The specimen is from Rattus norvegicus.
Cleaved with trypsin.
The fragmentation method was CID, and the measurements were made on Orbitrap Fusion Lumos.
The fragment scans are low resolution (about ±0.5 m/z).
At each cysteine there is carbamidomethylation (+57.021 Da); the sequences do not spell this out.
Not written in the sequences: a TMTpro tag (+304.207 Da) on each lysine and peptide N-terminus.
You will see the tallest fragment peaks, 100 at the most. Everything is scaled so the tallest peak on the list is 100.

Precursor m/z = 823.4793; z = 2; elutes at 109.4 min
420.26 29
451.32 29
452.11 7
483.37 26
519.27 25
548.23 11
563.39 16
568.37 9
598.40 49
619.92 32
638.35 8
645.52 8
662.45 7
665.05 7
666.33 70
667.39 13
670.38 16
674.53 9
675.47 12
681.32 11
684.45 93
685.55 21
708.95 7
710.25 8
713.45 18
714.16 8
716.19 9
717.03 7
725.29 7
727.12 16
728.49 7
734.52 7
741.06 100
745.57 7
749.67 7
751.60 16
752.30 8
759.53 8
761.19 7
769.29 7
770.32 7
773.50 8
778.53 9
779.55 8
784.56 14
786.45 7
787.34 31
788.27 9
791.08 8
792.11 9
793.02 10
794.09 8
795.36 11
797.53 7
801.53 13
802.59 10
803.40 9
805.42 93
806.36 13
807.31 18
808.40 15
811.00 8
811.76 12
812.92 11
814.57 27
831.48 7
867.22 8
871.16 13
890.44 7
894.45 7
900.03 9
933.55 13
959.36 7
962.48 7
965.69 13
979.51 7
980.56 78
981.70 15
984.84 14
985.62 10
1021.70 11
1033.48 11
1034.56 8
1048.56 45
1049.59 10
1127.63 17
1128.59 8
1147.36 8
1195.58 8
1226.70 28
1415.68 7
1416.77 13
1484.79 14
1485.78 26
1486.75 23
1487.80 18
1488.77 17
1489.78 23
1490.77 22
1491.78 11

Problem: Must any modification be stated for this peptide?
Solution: No modification to report.

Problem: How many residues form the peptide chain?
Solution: The peptide is 9 residues long.

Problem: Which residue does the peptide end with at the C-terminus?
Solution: It is lysine (K).

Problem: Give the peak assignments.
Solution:
* 980.56 = y6
* 666.33 = b3
* 598.40 = y2
* 1048.56 = b7
* 451.32 = y1
* 420.26 = b1
* 1226.70 = y8
* 814.57 = p-H2O^2
* 519.27 = b2
* 713.45 = y3
* 1127.63 = y7
* 981.70 = y6 isotope
* 933.55 = b6
* 667.39 = b3 isotope
* 1049.59 = b7 isotope
* 1195.58 = b8
* 1128.59 = y7 isotope
* 638.35 = a3
* 962.48 = y6-H2O

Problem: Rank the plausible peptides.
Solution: {"DVFPGIDFK": 0.95}

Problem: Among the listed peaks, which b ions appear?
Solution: b1, b2, b3, b6, b7 and b8.

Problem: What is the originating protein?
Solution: Cytoplasmic dynein 2 heavy chain 1 (Dync2h1, Q9JJ79), residues 1924 to 1932 (shared; other genes: 1).

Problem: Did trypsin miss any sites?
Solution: None.